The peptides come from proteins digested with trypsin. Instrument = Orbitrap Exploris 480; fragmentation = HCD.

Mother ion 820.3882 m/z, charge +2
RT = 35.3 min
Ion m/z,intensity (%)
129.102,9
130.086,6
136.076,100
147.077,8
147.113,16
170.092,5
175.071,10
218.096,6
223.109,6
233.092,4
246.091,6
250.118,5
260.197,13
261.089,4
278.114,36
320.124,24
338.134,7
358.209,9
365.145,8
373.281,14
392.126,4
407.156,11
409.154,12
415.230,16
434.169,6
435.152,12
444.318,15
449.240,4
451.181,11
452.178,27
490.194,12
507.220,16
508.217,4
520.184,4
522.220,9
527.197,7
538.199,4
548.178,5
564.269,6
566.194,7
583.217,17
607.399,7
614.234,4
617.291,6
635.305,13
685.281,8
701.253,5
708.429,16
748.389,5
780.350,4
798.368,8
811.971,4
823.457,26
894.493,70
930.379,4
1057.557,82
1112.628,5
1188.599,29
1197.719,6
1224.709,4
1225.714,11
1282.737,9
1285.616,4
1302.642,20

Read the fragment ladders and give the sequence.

The precursor at m/z 820.3882, charge 2+, has a neutral mass of 1638.762 Da.

Start at 19.018 (water plus a proton) and follow the y series from the C-terminus:
y1 147.113: +128.095 = K
y2 260.197: +113.084 = L/I
y3 373.281: +113.084 = L/I
y4 444.318: +71.037 = A
y6 708.429: +264.111 = a mass that would fit T + Y
y7 823.457: +115.028 = D
y8 894.493: +71.036 = A
y9 1057.557: +163.064 = Y
y10 1188.599: +131.042 = M
y11 1302.642: +114.043 = N
Final y -> MH+: 337.13 = an unassigned stretch

Beginning at a proton (1.007), read the b ions from the N-terminus:
b2 175.071: +174.064 = a mass that would fit A + C, or S + S
b3 338.134: +163.063 = Y
b4 452.178: +114.044 = N
b5 583.217: +131.039 = M

So far the sequence reads (174.064 Da)YNMYAD(264.111 Da)ALLK, with masses in place of the unread parts. Read L as L or I.

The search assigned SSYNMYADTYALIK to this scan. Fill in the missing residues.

SS accounts for the 174.064 gap (calc. 174.064).
TY accounts for the 264.111 gap (calc. 264.111).
Whole peptide: calculated 1638.760 Da, measured 1638.762.

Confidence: 0.99
Ions assigned: 129.102 y1-H2O, 130.086 y1-NH3, 136.076 Imm-Y, 147.077 a2, 147.113 y1, 175.071 b2, 218.096 internal NM-CO, 246.091 internal NM, 250.118 internal YN-CO, 260.197 y2, 278.114 internal YN, 320.124 b3-H2O, 338.134 b3, 365.145 internal SYN, 373.281 y3, 409.154 internal YNM, 434.169 b4-H2O, 435.152 b4-NH3, 444.318 y4, 449.240 internal TYAL, 451.181 internal YADT, 452.178 b4, 566.194 b5-NH3, 583.217 b5, 708.429 y6, 823.457 y7, 894.493 y8, 1057.557 y9, 1188.599 y10, 1285.616 y11-NH3, 1302.642 y11